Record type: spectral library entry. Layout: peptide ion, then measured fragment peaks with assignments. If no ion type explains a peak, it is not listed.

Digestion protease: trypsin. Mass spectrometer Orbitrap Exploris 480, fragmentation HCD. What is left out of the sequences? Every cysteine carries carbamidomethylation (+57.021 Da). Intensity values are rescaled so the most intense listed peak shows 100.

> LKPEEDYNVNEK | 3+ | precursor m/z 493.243
```text
129.1022: 100 "y1-H2O"
130.0862: 16 "y1-NH3"
136.0756: 50 "immonium Y"
147.1127: 24 "y1"
242.1870: 6 "b2"
258.1451: 6 "y2-H2O"
276.1556: 5 "y2"
290.1611: 11 "b5-H2O^2+"
356.1445: 7 "internal-PEE"
373.1689: 6 "y3-NH3"
390.1974: 14 "y3"
471.1719: 27 "internal-PEED"
489.2674: 14 "y4"
586.2830: 6 "y5-NH3"
603.3085: 18 "y5"
618.7722: 2 "y10^2+"
619.2742: 2 "y10^2+ isotope"
634.2348: 3 "internal-PEEDY"
766.3735: 3 "y6"
```
How sure: high, 99%

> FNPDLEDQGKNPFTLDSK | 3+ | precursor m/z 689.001
```text
120.0807: 100 "immonium F"
129.1021: 40 "y1-H2O"
130.0862: 10 "y1-NH3"
147.1127: 18 "y1"
234.1241: 7 "a2"
234.1452: 22 "y2"
245.0924: 15 "b2-NH3"
262.1192: 21 "b2"
326.1709: 7 "internal-PDL"
349.1723: 9 "y3"
404.2166: 4 "y7^2+"
455.2138: 6 "internal-PDLE"
462.2562: 6 "y4"
563.3032: 11 "y5"
570.2403: 9 "internal-PDLED"
574.2869: 4 "internal-PFTLD"
601.9639: 4 "y16^3+"
710.3736: 4 "y6"
739.8577: 4 "y13^2+"
796.4022: 7 "y14^2+"
807.4249: 26 "y7"
850.3958: 6 "b15-NH3^2+"
853.9139: 6 "y15^2+"
893.9322: 4 "y16-NH3^2+"
902.4410: 20 "y16^2+"
921.4679: 13 "y8"
1106.5862: 8 "y10"
1349.6678: 4 "y12"
```
How sure: high, 99%

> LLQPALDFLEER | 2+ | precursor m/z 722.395
```text
120.0807: 8 "immonium F"
141.1020: 3 "internal-PA-CO"
157.1333: 3 "internal-AL-CO"
158.0922: 1 "y1-NH3"
169.0970: 4 "internal-PA"
175.1188: 9 "y1"
185.1285: 1 "internal-AL"
199.1804: 26 "a2"
201.1231: 4 "internal-LD-CO"
226.1185: 2 "internal-QP"
227.1754: 15 "b2"
229.1180: 2 "internal-LD"
242.1498: 5 "internal-LQ"
282.1818: 2 "internal-PAL"
297.1552: 1 "internal-QPA"
300.1547: 1 "internal-ALD"
304.1615: 8 "y2"
355.2338: 7 "b3"
376.1874: 1 "internal-LDF"
397.2079: 3 "internal-PALD"
433.2047: 3 "y3"
544.2766: 3 "internal-PALDF"
545.2807: 6 "y9^2+"
600.3055: 22 "y10-H2O^2+"
693.3555: 21 "y5"
808.3821: 18 "y6"
921.4672: 10 "y7"
992.5025: 9 "y8"
1071.5492: 2 "y9-H2O"
1072.5319: 3 "y9-NH3"
1089.5563: 100 "y9"
1199.6022: 1 "y10-H2O"
1200.5928: 7 "y10-NH3"
1217.6182: 5 "y10"
```
How sure: high, 99%

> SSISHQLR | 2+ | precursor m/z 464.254
```text
110.0712: 100 "immonium H"
112.0868: 6 "immonium R-NH3"
147.0763: 14 "a2"
158.0924: 6 "y1-NH3"
175.0712: 11 "b2"
175.1191: 33 "y1"
270.1451: 9 "b3-H2O"
277.1645: 14 "y4^2+"
288.2036: 9 "y2"
320.6801: 28 "y5^2+"
377.2217: 11 "y6^2+"
416.2615: 17 "y3"
420.7375: 8 "y7^2+"
553.3202: 32 "y4"
622.3427: 5 "y5-H2O"
640.3525: 89 "y5"
753.4362: 22 "y6"
```
How sure: high, 99%

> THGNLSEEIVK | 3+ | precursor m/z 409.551
```text
110.0712: 30 "immonium H"
129.1022: 100 "y1-H2O"
130.0861: 40 "y1-NH3"
147.1127: 84 "y1"
239.1143: 45 "b2"
246.1817: 41 "y2"
296.1350: 10 "b3"
309.1312: 8 "internal-HGN"
315.1666: 7 "internal-NLS"
346.1238: 20 "internal-SEE"
359.2647: 14 "y3"
372.1774: 11 "internal-EEI"
459.2086: 8 "internal-LSEE"
470.2976: 10 "y4-H2O"
488.3092: 31 "y4"
495.2675: 15 "a5"
523.2623: 42 "b5"
592.2860: 6 "b6-H2O"
599.3405: 14 "y5-H2O"
617.3492: 34 "y5"
687.3619: 11 "y6-NH3"
704.3833: 24 "y6"
```
How sure: high, 99%

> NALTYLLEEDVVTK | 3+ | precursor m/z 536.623
```text
129.1022: 29 "y1-H2O"
130.0862: 16 "y1-NH3"
136.0756: 73 "immonium Y"
147.1125: 38 "y1"
158.0924: 46 "a2"
185.1288: 7 "internal-AL"
186.0872: 42 "b2"
199.1802: 8 "internal-LL-CO"
201.1235: 13 "internal-VT"
215.1394: 35 "y4-NH3^2+"
227.1754: 6 "internal-LL"
230.1502: 10 "y2-H2O"
237.1237: 56 "internal-TY-CO"
243.1347: 19 "internal-LE"
245.0771: 12 "internal-ED"
247.1080: 6 "internal-TY-H2O"
248.1607: 77 "y2"
249.1608: 23 "internal-YL-CO"
265.1186: 24 "internal-TY"
277.1546: 7 "internal-YL"
299.1715: 43 "b3"
314.1700: 6 "internal-DVV"
329.2174: 7 "y3-H2O"
344.1450: 19 "internal-EDV"
347.2290: 64 "y3"
356.1082: 23 "internal-EED-H2O"
360.1910: 21 "internal-LTY-H2O"
372.1743: 5 "internal-LEE"
374.1202: 20 "internal-EED"
378.2027: 13 "internal-LTY"
382.2083: 58 "b4-H2O"
383.1883: 5 "b4-NH3"
400.2184: 26 "b4"
415.2175: 6 "internal-DVVT"
443.2125: 5 "internal-EDVV"
446.2968: 26 "y4"
473.1870: 24 "internal-EEDV"
487.2029: 10 "internal-LEED"
545.2714: 52 "b5-H2O"
561.3253: 27 "y5"
563.2832: 23 "b5"
648.3699: 6 "a6"
658.3568: 13 "b6-H2O"
659.3442: 10 "b6-NH3"
672.3552: 12 "y6-H2O"
676.3666: 23 "b6"
690.3663: 72 "y6"
801.3983: 29 "y7-H2O"
819.4084: 100 "y7"
932.4943: 49 "y8"
1045.5823: 9 "y9"
```
How sure: high, 99%